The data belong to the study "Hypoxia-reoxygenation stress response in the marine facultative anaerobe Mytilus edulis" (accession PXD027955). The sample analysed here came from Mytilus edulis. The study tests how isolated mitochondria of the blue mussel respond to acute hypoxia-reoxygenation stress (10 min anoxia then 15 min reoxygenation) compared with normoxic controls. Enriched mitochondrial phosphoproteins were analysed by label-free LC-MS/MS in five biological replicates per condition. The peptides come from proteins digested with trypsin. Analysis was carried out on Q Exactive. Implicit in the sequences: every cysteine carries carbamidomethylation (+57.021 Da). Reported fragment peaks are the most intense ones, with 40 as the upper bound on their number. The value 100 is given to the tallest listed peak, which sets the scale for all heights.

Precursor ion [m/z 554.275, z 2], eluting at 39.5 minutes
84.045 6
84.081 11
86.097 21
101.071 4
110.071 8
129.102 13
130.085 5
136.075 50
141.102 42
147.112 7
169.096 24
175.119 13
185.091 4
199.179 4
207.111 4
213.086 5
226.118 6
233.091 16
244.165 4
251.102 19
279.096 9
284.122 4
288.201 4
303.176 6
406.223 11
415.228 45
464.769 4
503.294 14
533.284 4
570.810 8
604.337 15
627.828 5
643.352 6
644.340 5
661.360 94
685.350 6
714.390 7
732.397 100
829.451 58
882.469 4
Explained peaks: y(1) +R = 175.119, y(2) +I = 288.201, y(4) +SQ = 503.294, y(5) +T = 604.337, y(6) +G = 661.360, y(7) +A = 732.397, y(8) +P = 829.451, y(8)++ = 415.228, b(2) +YD = 279.096, y(6)-H2O = 643.352, y(6)-NH3 = 644.340, y(7)-H2O = 714.390, y(8)-H2O++ = 406.223, a(2) = 251.102, int PA-CO = 141.102, int PA = 169.096, int DP-CO = 185.091, int DP = 213.086, int PAG = 226.118, int DPA = 284.122, imm(Q-NH3) = 84.045, imm(L/I) = 86.097, imm(Q) = 101.071, imm(Y) = 136.075
Proposed peptides: {"YDPAGTSQIR": 0.99}
Formula: C47H74N14O17
Calculated monoisotopic mass: 1106.5356 Da
Backbone bonds with an ion: 7 of 9
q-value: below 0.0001
Source protein: GPR158/179 extracellular domain-containing protein (MEDL_55765, A0A8S3UBG0)
Location: 663-672
Measured neutral mass: 1106.535 Da
Residues the ladder does not order: Y1-D2, S7-Q8